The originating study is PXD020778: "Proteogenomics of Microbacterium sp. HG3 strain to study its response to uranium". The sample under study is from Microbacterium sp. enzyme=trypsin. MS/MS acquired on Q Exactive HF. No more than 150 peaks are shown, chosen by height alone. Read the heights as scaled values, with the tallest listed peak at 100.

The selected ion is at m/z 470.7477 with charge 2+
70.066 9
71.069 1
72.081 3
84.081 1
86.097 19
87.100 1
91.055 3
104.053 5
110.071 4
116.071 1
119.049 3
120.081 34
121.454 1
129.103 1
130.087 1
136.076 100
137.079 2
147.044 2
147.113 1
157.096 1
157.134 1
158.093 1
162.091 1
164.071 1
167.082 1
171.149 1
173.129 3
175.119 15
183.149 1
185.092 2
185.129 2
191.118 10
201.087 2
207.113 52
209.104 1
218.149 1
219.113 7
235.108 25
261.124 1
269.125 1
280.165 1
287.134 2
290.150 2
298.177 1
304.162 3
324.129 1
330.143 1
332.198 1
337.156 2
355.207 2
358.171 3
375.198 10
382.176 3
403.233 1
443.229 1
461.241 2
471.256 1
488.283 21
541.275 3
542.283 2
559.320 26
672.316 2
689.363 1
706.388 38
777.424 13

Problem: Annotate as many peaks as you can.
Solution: 175.119 y1 | 304.162 y2 | 375.198 y3 | 488.283 y4 | 559.320 y5 | 280.165 y5 2+ | 706.388 y6 | 777.424 y7 | 235.108 b2 | 382.176 b3 | 158.093 y1-NH3 | 287.134 y2-NH3 | 358.171 y3-NH3 | 689.363 y6-NH3 | 207.113 a2 | 157.134 int(AL-CO) | 185.129 int(AL) | 191.118 int(AF-CO) | 201.087 int(AE) | 219.113 int(AF) | 290.150 int(AFA) | 332.198 int(FAL) | 403.233 int(AFAL) | 86.097 imm L/I | 120.081 imm F | 136.076 imm Y | 87.100 imm L/I isotope | 137.079 imm Y isotope

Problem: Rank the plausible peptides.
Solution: YAFALAER (prob. 99%)

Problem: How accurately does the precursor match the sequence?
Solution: Error -0.6 ppm vs. calculated m/z 470.7480.

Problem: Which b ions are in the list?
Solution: b2 and b3.